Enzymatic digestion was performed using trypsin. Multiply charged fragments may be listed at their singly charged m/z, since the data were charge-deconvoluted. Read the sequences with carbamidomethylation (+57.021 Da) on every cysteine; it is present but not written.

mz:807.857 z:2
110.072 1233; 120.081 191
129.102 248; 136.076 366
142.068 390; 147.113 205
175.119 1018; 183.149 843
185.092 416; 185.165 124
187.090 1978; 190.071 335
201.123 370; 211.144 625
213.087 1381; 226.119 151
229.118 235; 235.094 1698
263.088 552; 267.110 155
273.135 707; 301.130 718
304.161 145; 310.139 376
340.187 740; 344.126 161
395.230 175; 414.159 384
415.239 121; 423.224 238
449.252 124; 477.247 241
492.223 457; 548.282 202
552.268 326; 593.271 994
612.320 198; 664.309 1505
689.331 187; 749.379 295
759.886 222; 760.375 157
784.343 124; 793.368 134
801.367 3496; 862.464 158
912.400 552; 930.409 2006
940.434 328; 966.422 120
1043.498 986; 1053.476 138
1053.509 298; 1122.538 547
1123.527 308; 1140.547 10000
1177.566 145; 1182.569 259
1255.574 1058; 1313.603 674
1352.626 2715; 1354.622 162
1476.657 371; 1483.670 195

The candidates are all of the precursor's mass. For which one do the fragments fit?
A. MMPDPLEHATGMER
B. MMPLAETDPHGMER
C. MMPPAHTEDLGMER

It is A, MMPDPLEHATGMER. Matched fragment ions of the b and y series: 13 for A, 7 for B and 7 for C.

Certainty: secure, 99%
Fragment annotation: 175.119 y1 +R | 304.161 y2 +E | 492.223 y4 +GM | 593.271 y5 +T | 664.309 y6 +A | 801.367 y7 +H | 930.409 y8 +E | 1043.498 y9 +L | 1140.547 y10 +P | 1255.574 y11 +D | 1352.626 y12 +P | 1483.670 y13 +M | 263.088 b2 +MM | 784.343 y7-NH3 | 912.400 y8-H2O | 1122.538 y10-H2O | 1123.527 y10-NH3 | 235.094 a2 | 183.149 PL-CO internal | 185.092 PD-CO internal | 211.144 PL internal | 213.087 PD internal | 267.110 EH internal | 310.139 PDP internal | 340.187 PLE internal | 344.126 MPD internal | 423.224 PDPL internal | 477.247 PLEH internal | 548.282 PLEHA internal | 552.268 PDPLE internal | 110.072 imm(H)